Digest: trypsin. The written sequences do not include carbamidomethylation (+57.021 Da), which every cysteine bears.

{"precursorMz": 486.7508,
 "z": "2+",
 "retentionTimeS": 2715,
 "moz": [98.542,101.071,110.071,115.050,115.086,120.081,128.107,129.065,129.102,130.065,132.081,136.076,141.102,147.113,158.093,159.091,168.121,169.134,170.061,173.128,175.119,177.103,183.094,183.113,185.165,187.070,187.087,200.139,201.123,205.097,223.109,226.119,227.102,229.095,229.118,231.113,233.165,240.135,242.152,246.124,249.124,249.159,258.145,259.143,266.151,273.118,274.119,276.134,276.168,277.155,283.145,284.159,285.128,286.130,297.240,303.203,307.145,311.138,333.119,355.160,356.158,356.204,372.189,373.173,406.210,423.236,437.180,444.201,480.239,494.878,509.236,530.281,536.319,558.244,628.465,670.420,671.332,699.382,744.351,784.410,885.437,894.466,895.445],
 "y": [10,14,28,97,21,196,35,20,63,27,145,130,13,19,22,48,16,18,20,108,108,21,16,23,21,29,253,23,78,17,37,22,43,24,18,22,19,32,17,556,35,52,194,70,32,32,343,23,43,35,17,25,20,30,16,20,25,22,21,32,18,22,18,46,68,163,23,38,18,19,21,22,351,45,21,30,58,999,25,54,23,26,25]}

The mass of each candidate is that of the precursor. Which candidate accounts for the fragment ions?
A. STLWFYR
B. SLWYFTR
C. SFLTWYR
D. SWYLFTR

Chosen: D (SWYLFTR). Matched b and y ions stand at 3 for A, 4 for B, 1 for C and 7 for D.

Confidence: confident
Interpreted peaks: 120.081 imm F, 136.076 imm Y, 158.093 y1-NH3, 159.091 imm W, 175.119 y1, 231.113 int FT-H2O, 246.124 a2, 249.124 int FT, 249.159 int YL-CO, 259.143 y2-NH3, 274.119 b2, 276.168 y2, 277.155 int YL, 406.210 y3-NH3, 423.236 y3, 437.180 b3, 536.319 y4, 699.382 y5
Apparently also in the isolation window: VTSLFQLLNHCK (3+, m/z 487.26): 147.113 y1, 201.123 b2, 307.145 y2, 444.201 y3, 558.244 y4, 671.332 y5, 784.410 y6